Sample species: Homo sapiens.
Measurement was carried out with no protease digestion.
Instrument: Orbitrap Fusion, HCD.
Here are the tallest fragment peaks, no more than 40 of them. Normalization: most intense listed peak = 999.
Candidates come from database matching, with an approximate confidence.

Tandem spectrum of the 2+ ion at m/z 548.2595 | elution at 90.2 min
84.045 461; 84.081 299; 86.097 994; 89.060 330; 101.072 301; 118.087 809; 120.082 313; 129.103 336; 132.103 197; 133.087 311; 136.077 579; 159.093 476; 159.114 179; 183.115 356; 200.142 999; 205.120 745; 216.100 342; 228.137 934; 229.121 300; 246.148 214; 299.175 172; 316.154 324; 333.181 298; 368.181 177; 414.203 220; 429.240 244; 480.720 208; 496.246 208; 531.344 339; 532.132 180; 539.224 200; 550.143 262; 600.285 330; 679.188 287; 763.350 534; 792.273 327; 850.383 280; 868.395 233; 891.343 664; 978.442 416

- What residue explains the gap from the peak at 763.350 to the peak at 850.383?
  Delta = 87.033; match: serine (S) (residue mass 87.032).

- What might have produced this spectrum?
  NLADWYSQV - 0.99

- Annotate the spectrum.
  84.045  imm(Q-NH3)
86.097  imm(L/I)
101.072  imm(Q)
118.087  y1
136.077  imm(Y)
159.093  imm(W)
200.142  a2
216.100  internal SQ
228.137  b2
229.121  y2-NH3
246.148  y2
299.175  b3
316.154  y3-NH3
333.181  y3
414.203  b4
496.246  y4
600.285  b5
763.350  b6
850.383  b7
868.395  y7
978.442  b8